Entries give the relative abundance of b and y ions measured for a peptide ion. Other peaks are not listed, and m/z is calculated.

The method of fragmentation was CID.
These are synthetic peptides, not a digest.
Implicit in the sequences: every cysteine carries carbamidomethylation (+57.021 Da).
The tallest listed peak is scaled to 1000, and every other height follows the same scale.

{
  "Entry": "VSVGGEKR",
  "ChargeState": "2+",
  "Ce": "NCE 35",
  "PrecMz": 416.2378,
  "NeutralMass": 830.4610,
  "peaks": {"175.119": [91, "y1"], "187.108": [131, "b2"], "245.143": [29, "y4^2"], "273.653": [78, "y5^2"], "286.176": [30, "b3"], "303.214": [406, "y2"], "323.188": [1000, "y6^2"], "329.182": [14, "b7^2"], "343.198": [107, "b4"], "366.704": [782, "y7^2"], "400.219": [88, "b5"], "432.257": [23, "y3"], "489.278": [134, "y4"], "529.262": [106, "b6"], "546.299": [667, "y5"], "645.368": [303, "y6"], "657.357": [36, "b7"], "732.400": [76, "y7"]}
}

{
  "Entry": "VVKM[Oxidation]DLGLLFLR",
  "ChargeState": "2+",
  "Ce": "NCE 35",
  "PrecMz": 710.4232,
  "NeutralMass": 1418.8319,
  "peaks": {"288.203": [25, "y2"], "327.239": [26, "b3"], "380.207": [1, "b7^2"], "435.271": [113, "y3"], "474.274": [32, "b4"], "493.291": [1, "b9^2"], "547.307": [8, "y9^2"], "548.355": [109, "y4"], "589.301": [81, "b5"], "611.355": [1000, "y10^2"], "623.367": [2, "b11^2"], "660.889": [84, "y11^2"], "661.440": [116, "y5"], "702.385": [126, "b6"], "718.461": [209, "y6"], "759.407": [15, "b7"], "831.545": [184, "y7"], "872.491": [45, "b8"], "946.572": [195, "y8"], "985.575": [60, "b9"], "1093.607": [310, "y9"], "1132.643": [28, "b10"], "1221.702": [64, "y10"], "1245.728": [32, "b11"], "1320.771": [1, "y11"]}
}

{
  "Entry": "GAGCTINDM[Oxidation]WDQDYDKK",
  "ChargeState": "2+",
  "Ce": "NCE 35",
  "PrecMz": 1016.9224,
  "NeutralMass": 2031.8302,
  "peaks": {"346.118": [17, "b4"], "390.235": [75, "y3"], "447.166": [28, "b5"], "549.249": [21, "y8^2"], "553.298": [373, "y4"], "560.250": [88, "b6"], "622.766": [18, "y9^2"], "668.325": [211, "y5"], "674.293": [60, "b7"], "680.280": [57, "y10^2"], "737.301": [20, "y11^2"], "789.320": [428, "b8"], "793.843": [158, "y12^2"], "796.384": [714, "y6"], "844.367": [189, "y13^2"], "911.411": [458, "y7"], "924.382": [166, "y14^2"], "936.355": [80, "b9"], "943.870": [311, "b16^2"], "952.893": [1000, "y15^2"], "988.412": [146, "y16^2"], "1097.490": [331, "y8"], "1122.434": [51, "b10"], "1237.461": [624, "b11"], "1244.525": [822, "y9"], "1359.552": [288, "y10"], "1365.520": [75, "b12"], "1473.595": [624, "y11"], "1480.547": [293, "b13"], "1586.679": [115, "y12"], "1643.610": [57, "b14"], "1687.727": [57, "y13"], "1758.637": [528, "b15"], "1886.732": [26, "b16"]}
}

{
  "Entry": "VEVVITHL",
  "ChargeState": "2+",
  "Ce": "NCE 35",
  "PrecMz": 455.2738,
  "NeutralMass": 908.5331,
  "peaks": {"132.102": [4, "y1"], "229.118": [596, "b2"], "242.150": [1, "y4^2"], "269.161": [37, "y2"], "328.187": [223, "b3"], "341.218": [35, "y6^2"], "370.208": [109, "y3"], "389.727": [146, "b7^2"], "405.740": [10, "y7^2"], "427.255": [128, "b4"], "483.293": [272, "y4"], "540.339": [49, "b5"], "582.361": [456, "y5"], "641.387": [15, "b6"], "681.429": [1000, "y6"], "778.446": [46, "b7"], "810.472": [38, "y7"]}
}

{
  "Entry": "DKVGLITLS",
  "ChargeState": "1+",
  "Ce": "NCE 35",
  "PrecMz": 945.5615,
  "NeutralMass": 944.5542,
  "peaks": {"320.182": [1, "y3"], "343.198": [12, "b3"], "400.219": [5, "b4"], "433.266": [2, "y4"], "513.303": [90, "b5"], "546.350": [4, "y5"], "603.371": [6, "y6"], "626.387": [453, "b6"], "702.440": [22, "y7"], "727.435": [247, "b7"], "830.535": [169, "y8"], "840.519": [1000, "b8"]}
}